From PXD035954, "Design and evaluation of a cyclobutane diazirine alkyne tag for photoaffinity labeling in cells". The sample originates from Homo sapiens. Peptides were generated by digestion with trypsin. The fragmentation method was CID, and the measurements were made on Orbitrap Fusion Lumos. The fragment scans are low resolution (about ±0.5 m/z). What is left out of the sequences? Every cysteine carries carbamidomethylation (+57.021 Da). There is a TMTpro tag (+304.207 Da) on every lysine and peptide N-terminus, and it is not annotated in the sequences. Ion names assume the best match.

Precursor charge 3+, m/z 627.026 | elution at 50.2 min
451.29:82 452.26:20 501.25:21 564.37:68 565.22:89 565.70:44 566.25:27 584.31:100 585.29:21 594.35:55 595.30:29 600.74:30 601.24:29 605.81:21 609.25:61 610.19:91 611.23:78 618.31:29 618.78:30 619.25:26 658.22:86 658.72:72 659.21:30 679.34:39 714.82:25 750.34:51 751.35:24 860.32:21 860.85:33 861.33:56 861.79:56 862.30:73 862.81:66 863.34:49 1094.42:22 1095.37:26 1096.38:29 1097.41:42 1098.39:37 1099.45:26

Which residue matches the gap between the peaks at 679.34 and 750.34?
The peaks are 71.00 apart, matching alanine (A) with residue mass 71.04.

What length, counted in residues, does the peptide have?
Length: 12 residues.

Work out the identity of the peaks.
565.22 -> b8 2+ | 658.22 -> b10 2+ | 451.29 -> y1 | 564.37 -> y2 | 750.34 -> y4 | 679.34 -> y3 | 600.74 -> b9 2+ | 714.82 -> b11 2+ | 751.35 -> y4 iso1 | 860.32 -> y5-H2O | 501.25 -> b7 2+ | 452.26 -> y1 iso1

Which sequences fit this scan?
  RSASASHQADIK: near certain

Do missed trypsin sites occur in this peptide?
The number of missed sites is 1: after R1.

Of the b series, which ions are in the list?
b7, b8, b9, b10 and b11.

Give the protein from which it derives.
Delta(14)-sterol reductase LBR (LBR, Q14739), residues 96 to 107.

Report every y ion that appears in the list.
y1, y2, y3 and y4.